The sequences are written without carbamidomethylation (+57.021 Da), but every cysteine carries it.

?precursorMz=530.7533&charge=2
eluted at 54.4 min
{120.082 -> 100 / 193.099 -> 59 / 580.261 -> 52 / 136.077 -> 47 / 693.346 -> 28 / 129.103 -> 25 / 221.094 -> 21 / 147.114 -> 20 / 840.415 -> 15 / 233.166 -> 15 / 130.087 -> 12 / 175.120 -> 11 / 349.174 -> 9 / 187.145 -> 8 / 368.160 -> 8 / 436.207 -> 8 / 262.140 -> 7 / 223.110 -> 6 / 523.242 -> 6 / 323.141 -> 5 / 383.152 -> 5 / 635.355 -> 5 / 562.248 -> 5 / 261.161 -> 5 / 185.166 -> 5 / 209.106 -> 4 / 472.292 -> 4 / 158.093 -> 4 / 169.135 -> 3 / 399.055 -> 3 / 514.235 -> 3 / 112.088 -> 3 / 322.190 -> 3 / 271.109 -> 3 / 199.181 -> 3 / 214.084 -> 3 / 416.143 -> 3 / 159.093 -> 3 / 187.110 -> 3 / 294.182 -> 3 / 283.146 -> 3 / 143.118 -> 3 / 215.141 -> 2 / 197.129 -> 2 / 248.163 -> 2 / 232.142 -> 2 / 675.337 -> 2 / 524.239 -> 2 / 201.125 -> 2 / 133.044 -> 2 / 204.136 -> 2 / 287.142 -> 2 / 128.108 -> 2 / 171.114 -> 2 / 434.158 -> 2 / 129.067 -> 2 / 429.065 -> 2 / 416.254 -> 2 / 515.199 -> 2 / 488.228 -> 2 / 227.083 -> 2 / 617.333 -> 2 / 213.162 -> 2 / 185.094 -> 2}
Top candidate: GYFLGSSSDK, almost certain
Modified residues: none; Calculated mass: 1059.4873 Da; Bond coverage: 8 of 9; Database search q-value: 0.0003; Protein's organism: Bombyx mori; Precursor neutral mass: 1059.492 Da; Stretches of unproven order: G1-Y2
Ion assignments: imm(F) 120.082; y1-H2O 129.103; y1-NH3 130.087; imm(Y) 136.077; internal-LG-CO 143.118; y1 147.114; internal-LG 171.114; a2 193.099; b2 221.094; internal-FL-CO 233.166; internal-FL 261.161; y2 262.140; y3 349.174; b3 368.160; y4 436.207; y5 523.242; y6-H2O 562.248; y6 580.261; y7-H2O 675.337; y7 693.346; y8 840.415

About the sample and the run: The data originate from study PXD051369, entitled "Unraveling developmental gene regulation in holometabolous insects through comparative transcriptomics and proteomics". Species of origin: Bombyx mori. Experimental condition: material: whole animal; time: egg, freshly laid (white); stage: egg. Proteolytic enzyme: trypsin. Peptides were fragmented with HCD and the spectra were recorded on Orbitrap Exploris 480.